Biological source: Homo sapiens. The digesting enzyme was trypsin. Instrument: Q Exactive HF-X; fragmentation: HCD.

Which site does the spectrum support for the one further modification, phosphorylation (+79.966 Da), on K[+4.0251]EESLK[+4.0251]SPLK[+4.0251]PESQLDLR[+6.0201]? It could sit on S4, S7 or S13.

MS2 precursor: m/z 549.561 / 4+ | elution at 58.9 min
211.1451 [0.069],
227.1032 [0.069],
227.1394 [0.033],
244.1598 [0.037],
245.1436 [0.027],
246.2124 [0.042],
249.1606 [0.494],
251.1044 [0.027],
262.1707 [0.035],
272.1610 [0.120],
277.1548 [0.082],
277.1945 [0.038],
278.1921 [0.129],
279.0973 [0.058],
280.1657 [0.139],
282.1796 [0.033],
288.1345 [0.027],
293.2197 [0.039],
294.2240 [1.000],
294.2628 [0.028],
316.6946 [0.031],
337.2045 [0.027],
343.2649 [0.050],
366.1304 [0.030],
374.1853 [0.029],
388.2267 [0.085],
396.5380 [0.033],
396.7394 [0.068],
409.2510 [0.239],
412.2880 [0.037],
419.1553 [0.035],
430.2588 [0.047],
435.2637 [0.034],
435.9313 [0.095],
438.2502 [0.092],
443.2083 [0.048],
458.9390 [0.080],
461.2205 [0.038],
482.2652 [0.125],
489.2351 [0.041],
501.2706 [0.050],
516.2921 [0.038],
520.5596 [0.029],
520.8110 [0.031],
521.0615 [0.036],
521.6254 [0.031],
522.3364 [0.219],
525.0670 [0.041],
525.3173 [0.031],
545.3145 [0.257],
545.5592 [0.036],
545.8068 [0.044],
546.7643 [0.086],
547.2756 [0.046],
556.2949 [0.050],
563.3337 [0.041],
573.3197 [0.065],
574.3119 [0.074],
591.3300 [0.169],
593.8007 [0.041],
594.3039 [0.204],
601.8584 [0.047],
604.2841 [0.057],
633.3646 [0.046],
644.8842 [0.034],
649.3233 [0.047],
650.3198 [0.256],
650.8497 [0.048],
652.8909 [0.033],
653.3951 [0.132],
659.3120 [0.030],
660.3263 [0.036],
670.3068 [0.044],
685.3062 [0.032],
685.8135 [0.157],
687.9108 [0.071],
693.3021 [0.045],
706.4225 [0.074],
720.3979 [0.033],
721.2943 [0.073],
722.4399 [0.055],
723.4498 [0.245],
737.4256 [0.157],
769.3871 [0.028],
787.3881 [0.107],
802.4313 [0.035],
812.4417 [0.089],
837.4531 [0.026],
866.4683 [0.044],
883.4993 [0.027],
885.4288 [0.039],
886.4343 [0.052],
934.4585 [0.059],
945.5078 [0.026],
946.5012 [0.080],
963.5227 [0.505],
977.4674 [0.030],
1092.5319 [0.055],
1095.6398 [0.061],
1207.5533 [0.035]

The site is S7: K[+4.0251]EESLK[+4.0251]S[+79.9663]PLK[+4.0251]PESQLDLR[+6.0201]. b5 at 591.3300 and b6 at 723.4498 can be matched with the modification on S7, but not with it on S4. A modification at S7 accounts for y11++ at 653.3951, y6 at 737.4256 and y8 at 963.5227, whereas one at S13 does not.

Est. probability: 0.99
Fragment ions: {"internal PL": 211.1451, "internal PE": 227.1032, "b2-H2O": 244.1598, "b2-NH3": 245.1436, "internal LK[+4.0251]": 246.2124, "b2": 262.1707, "y2-NH3": 277.1945, "y2": 294.2240, "y5-H2O++": 316.6946, "internal PLK[+4.0251]": 343.2649, "b3-NH3": 374.1853, "b7-H3PO4++": 396.7394, "y3": 409.2510, "y11+++": 435.9313, "b4-NH3": 461.2205, "y8++": 482.2652, "y4": 522.3364, "p-H3PO4++++": 525.0670, "p-H3PO4++++ M+1": 525.3173, "a5": 563.3337, "b5-H2O": 573.3197, "b5": 591.3300, "y5-NH3": 633.3646, "y11-NH3++": 644.8842, "y11++": 653.3951, "internal PESQLD": 670.3068, "y12-H3PO4++": 687.9108, "b6-NH3": 706.4225, "y6-NH3": 720.3979, "b6": 723.4498, "y6": 737.4256, "b14++": 837.4531, "y7": 866.4683, "y8-H2O": 945.5078, "y8-NH3": 946.5012, "y8": 963.5227, "y9": 1095.6398}